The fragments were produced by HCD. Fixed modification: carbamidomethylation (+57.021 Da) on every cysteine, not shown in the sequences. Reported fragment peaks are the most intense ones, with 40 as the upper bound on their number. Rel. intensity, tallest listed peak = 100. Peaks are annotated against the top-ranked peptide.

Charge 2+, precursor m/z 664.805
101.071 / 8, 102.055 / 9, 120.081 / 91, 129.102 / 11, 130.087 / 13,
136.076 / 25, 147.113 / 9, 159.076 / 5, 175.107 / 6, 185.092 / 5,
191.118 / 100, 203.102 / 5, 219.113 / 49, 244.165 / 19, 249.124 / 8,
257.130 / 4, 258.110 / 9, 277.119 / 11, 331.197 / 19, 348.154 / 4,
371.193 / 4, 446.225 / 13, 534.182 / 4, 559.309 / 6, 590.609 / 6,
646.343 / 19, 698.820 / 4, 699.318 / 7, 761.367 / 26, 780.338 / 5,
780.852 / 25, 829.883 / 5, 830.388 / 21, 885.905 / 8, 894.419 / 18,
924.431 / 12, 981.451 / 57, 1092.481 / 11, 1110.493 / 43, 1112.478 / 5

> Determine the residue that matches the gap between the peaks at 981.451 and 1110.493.
gap=129.042; residue=glutamate (E); residue mass=129.043

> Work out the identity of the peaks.
ion	m/z
y1 +K	147.113
y2 +P	244.165
y3 +S	331.197
y4 +D	446.225
y5 +I	559.309
y6 +S	646.343
y7 +D	761.367
y8 +Y	924.431
y9 +G	981.451
y10 +E	1110.493
b2 +AF	219.113
b3 +E	348.154
y1-H2O	129.102
y1-NH3	130.087
y10-H2O	1092.481
a2	191.118
internal SP	185.092
internal FE-CO	249.124
internal FE	277.119
imm. E	102.055
imm. F	120.081
imm. Y	136.076

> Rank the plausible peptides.
AFEGYDSIDSPK, 99%